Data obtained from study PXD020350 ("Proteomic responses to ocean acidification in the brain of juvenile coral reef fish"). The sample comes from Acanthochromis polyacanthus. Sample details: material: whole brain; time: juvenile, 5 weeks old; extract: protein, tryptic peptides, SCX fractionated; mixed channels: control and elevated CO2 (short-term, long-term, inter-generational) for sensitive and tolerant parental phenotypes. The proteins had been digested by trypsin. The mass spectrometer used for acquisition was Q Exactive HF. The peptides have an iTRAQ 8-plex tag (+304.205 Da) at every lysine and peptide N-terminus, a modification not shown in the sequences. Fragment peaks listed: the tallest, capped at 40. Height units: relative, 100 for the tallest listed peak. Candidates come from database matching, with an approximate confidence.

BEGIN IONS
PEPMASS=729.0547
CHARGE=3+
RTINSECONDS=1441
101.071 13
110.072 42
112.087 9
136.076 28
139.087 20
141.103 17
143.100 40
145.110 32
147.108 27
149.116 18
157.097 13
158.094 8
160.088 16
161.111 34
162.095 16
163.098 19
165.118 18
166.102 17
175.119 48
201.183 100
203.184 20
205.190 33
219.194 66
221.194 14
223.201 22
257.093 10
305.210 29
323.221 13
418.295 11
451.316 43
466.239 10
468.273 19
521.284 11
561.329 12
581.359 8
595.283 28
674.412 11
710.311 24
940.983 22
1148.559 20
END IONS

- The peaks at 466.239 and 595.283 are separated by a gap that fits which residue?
  Delta = 129.044; match: glutamate (E) (residue mass 129.043).

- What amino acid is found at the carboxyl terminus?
  R (arginine).

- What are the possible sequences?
  YLTAQRPLLDDEQYR
Reliability: confident, 99%
Other possibilities: n/a

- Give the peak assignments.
  175.119 → y1
466.239 → y3
595.283 → y4
710.311 → y5
1148.559 → y9
468.273 → b1
581.359 → b2
158.094 → y1-NH3
101.071 → immonium Q
112.087 → immonium R-NH3
136.076 → immonium Y
305.210 → whole tag

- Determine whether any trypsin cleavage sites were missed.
  No, none.

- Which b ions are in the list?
  b1 and b2.

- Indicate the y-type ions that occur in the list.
  y1, y3, y4, y5 and y9.